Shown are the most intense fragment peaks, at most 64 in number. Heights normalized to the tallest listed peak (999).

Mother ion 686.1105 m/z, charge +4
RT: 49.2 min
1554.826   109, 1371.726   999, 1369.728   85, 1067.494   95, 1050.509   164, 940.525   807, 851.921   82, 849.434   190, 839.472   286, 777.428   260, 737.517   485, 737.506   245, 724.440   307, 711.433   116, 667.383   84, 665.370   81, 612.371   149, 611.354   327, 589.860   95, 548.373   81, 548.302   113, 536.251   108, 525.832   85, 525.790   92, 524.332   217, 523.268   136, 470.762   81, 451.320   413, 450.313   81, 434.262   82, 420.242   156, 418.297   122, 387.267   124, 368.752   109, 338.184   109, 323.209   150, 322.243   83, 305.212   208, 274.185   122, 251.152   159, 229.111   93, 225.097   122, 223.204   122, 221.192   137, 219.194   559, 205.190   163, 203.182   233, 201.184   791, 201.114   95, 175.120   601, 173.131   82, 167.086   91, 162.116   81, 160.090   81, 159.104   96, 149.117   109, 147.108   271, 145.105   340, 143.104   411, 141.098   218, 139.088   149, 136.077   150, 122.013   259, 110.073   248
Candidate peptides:
  [+304.2054]-K[+304.2054]PTDGASSSNC[+45.9877]VTDISHLVR (confidence 0.99)
Mods: an iTRAQ 8-plex tag on the N-terminus, an iTRAQ 8-plex tag on K1 and methylthio (MMTS) blocking on C11 | Formula: C100[13C]14H193N33[15N]2O38S2 | Monoisotopic mass: 2740.4098 Da | Precursor mass error: +1.1 ppm | Explained intensity: 35% | Bonds covered: 13 of 19 | Source protein: Nuclear autoantigenic sperm protein (NASP, P49321) | Residues: 698-717 | Species: Homo sapiens | Observed mass: 2740.413 Da
Assignments: {"H immonium": 110.073, "y1": 175.120, "y2": 274.185, "intact tag": 305.212, "internal-ISH": 338.184, "y3": 387.267, "y7²⁺": 420.242, "y8²⁺": 470.762, "y4": 524.332, "b4²⁺": 525.832, "b6²⁺": 589.860, "y5": 611.354, "y6": 724.440, "b1": 737.517, "b10²⁺": 777.428, "y7": 839.472, "b11²⁺": 851.921, "y8": 940.525}

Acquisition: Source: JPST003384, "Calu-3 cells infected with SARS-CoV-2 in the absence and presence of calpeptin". The sample originates from Homo sapiens. The sample: strain: Calu-3; material: cells. Protease used: trypsin. The experiment used TripleTOF 5600 as its mass spectrometer.